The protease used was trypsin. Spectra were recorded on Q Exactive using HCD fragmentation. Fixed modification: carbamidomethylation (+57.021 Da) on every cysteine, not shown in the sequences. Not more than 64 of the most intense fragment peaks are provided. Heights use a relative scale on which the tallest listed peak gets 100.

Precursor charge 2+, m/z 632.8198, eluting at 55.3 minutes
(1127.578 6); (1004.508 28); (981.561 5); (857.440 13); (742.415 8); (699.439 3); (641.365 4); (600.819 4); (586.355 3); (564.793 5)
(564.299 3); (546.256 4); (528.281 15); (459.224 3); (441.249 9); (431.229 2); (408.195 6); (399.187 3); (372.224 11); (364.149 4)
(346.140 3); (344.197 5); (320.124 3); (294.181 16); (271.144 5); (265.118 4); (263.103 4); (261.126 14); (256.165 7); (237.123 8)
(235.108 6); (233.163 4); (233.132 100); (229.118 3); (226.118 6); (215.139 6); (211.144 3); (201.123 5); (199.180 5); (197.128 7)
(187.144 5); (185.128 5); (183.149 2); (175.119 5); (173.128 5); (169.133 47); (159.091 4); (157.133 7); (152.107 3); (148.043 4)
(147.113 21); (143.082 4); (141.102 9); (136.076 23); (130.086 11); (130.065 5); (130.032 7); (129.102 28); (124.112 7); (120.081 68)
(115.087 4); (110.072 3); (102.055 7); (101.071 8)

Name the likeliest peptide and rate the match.
M[Oxidation]IFDTISFFK
Probability correct: 99%

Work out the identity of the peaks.
m/z 120.081: Imm-F
m/z 129.102: y1-H2O
m/z 130.086: y1-NH3
m/z 147.113: y1
m/z 173.128: internal IS-CO
m/z 187.144: internal TI-CO
m/z 197.128: b2-CH4SO
m/z 201.123: internal IS
m/z 215.139: internal TI
m/z 233.132: a2
m/z 235.108: internal SF
m/z 261.126: b2
m/z 263.103: internal FD
m/z 294.181: y2
m/z 344.197: b3-CH4SO
m/z 346.140: internal FDT-H2O
m/z 364.149: internal FDT
m/z 408.195: b3
m/z 441.249: y3
m/z 459.224: b4-CH4SO
m/z 528.281: y4
m/z 600.819: p-CH4SO^2
m/z 641.365: y5
m/z 742.415: y6
m/z 857.440: y7
m/z 1004.508: y8